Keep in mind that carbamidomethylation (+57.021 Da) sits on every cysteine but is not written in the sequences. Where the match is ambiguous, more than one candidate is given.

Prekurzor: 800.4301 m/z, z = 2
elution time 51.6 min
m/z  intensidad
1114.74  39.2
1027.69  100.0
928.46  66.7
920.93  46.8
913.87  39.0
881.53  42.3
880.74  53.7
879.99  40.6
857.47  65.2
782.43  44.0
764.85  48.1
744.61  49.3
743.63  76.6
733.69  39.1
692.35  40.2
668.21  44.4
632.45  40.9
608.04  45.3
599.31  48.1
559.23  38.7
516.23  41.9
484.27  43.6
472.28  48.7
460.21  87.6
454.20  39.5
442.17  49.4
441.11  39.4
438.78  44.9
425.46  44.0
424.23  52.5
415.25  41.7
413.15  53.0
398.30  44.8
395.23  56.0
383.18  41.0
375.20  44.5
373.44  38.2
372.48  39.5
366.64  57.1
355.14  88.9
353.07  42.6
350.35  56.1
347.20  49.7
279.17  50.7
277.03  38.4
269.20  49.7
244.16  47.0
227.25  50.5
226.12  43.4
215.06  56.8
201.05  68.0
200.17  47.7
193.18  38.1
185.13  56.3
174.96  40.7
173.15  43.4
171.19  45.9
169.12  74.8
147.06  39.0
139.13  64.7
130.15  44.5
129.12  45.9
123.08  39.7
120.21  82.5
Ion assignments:
F immonium	120.21
y1	147.06
b2	171.19
y7^2	372.48
b4	460.21
y7	743.63
b7	857.47
y8	880.74
b8	928.46
y9	1027.69
Candidate: IGCEIFHALGELLK
Estimated probability: 99%
Modified residues: only the fixed ones; Calculated monoisotopic mass: 1598.8490 Da; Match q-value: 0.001; Source protein: Enolase (eno, P57492); Residues: 185-198

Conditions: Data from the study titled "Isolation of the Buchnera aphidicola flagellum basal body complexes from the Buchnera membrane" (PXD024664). In terms of species, the sample is from Buchnera aphidicola str. APS (Acyrthosiphon pisum). Recorded for this sample: strain: APS (symbiont of Acyrthosiphon pisum); material: Buchnera cells isolated from pea aphids; host: Acyrthosiphon pisum line LSR1, 4th instar. Proteins were digested with trypsin. What were the spectra measured on? Orbitrap Fusion. Fragment masses are of low resolution, good to about 0.5 m/z.